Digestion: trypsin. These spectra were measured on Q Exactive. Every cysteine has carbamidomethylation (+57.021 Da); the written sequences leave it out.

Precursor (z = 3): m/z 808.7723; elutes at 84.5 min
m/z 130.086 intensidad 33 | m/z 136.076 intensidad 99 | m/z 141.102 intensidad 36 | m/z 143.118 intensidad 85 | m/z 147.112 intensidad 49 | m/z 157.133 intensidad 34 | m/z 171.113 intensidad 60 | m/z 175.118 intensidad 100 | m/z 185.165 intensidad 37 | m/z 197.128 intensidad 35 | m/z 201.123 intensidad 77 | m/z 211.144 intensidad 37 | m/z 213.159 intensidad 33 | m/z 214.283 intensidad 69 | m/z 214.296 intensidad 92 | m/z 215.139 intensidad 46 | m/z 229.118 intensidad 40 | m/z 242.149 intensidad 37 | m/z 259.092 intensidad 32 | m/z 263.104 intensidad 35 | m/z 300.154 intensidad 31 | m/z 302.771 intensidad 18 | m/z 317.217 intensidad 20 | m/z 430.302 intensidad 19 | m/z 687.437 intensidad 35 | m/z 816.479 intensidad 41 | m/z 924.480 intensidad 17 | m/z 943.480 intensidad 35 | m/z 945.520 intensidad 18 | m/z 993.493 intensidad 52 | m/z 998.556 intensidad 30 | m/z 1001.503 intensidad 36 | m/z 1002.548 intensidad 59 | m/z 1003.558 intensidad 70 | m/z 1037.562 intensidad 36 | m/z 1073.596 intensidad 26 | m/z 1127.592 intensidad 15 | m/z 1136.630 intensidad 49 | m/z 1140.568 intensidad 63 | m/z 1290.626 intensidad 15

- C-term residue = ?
  Lysine, written K.

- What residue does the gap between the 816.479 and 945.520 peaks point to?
  The observed gap, 129.041, agrees with the residue mass of glutamate (E), 129.043.

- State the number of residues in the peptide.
  Its length is 23 residues.

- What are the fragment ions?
  147.112 -> y1+ +K, 317.217 -> y3+ +VA, 430.302 -> y4+ +I, 687.437 -> y7+ +ASV, 816.479 -> y8+ +E, 945.520 -> y9+ +E, 1002.548 -> y10+ +G, 1073.596 -> y11+ +A, 998.556 -> y19++, 1127.592 -> y21++ +EE, 171.113 -> b2+ +AV, 300.154 -> b3+ +E, 924.480 -> b8+, 1037.562 -> b9+ +I, 1136.630 -> b10+ +V, 130.086 -> y1-NH3+, 201.123 -> y2-NH3+, 143.118 -> a2+, 185.165 -> IV-CO internal, 211.144 -> PL internal, 213.159 -> IV internal, 229.118 -> VE internal, 259.092 -> EE internal, 1003.558 -> y10+ 13C

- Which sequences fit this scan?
  AVEEPLRQ[+0.9840]IVTNAGEEASVIVAK
Match probability: 95%

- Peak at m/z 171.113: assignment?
  The ion b2+ gives the peak at m/z 171.113; it corresponds to the first 2 residues (AV), charge 1+.